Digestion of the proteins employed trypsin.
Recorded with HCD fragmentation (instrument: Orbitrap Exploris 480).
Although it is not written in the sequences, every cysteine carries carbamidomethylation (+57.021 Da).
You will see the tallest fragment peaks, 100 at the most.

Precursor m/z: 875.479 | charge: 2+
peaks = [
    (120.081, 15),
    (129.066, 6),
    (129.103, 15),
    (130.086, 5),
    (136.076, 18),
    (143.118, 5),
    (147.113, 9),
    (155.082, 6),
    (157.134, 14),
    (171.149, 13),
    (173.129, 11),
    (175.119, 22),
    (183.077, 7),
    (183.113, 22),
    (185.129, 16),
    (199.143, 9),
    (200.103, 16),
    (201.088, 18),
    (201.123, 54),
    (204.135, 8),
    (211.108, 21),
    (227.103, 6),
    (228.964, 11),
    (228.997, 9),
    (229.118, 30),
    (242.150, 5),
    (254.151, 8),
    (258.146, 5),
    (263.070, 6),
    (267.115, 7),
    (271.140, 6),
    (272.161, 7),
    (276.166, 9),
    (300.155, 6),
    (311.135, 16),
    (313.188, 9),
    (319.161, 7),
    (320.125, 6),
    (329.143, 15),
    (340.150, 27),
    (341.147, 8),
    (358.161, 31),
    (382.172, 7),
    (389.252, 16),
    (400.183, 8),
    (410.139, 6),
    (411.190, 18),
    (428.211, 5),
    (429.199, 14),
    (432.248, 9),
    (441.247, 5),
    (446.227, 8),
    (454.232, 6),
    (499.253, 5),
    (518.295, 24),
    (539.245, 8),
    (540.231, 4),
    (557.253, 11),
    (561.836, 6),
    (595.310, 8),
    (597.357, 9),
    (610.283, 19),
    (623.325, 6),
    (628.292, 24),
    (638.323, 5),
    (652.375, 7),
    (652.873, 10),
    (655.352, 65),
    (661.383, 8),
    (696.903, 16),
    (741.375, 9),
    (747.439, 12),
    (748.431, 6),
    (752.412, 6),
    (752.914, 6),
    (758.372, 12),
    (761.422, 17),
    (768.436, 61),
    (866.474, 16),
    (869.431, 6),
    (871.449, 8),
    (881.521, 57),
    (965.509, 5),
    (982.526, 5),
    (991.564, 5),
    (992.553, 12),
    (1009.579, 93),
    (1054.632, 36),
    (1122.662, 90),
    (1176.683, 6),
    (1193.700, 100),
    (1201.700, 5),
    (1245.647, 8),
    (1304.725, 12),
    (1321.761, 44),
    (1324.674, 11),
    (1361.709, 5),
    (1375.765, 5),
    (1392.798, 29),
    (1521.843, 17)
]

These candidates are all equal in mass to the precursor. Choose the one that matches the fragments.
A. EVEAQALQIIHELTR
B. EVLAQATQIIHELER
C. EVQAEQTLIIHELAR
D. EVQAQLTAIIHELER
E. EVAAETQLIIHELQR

Candidate A: EVEAQALQIIHELTR.

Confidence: confident, 99%
Marked peaks: 1193.700 [y10] | 1009.579 [y8] | 1122.662 [y9] | 655.352 [y5] | 768.436 [y6] | 881.521 [y7] | 201.123 [a2] | 1321.761 [y11] | 358.161 [b3] | 229.118 [b2] | 1392.798 [y12] | 340.150 [b3-H2O] | 518.295 [y4] | 628.292 [b6] | 175.119 [y1] | 211.108 [b2-H2O] | 610.283 [b6-H2O] | 201.088 [int EA] | 411.190 [b4-H2O] | 1521.843 [y13] | 761.422 [y13^2] | 311.135 [int EAQ-H2O] | 696.903 [y12^2] | 200.103 [int AQ] | 389.252 [y3] | 185.129 [int AL] | 866.474 [p-H2O^2] | 329.143 [int EAQ] | 429.199 [b4] | 157.134 [int AL-CO] | 992.553 [y8-NH3] | 1304.725 [y11-NH3] | 557.253 [b5] | 652.873 [y11-NH3^2] | 313.188 [int QAL] | 597.357 [y10^2] | 276.166 [y2] | 741.375 [b7] | 661.383 [y11^2] | 539.245 [b5-H2O] | 400.183 [int EAQA] | 183.077 [int EA-H2O] | 652.375 [y11-H2O^2] | 869.431 [b8] | 271.140 [int AQA] | 561.836 [y9^2] | 752.914 [y13-NH3^2] | 752.412 [y13-H2O^2] | 1176.683 [y10-NH3] | 300.155 [int VEA] | 242.150 [int LQ] | 982.526 [b9] | 638.323 [y5-NH3] | 1375.765 [y12-NH3] | 428.211 [int VEAQ] | 991.564 [y8-H2O] | 1361.709 [b12] | 441.247 [int QALQ] | 540.231 [b5-NH3]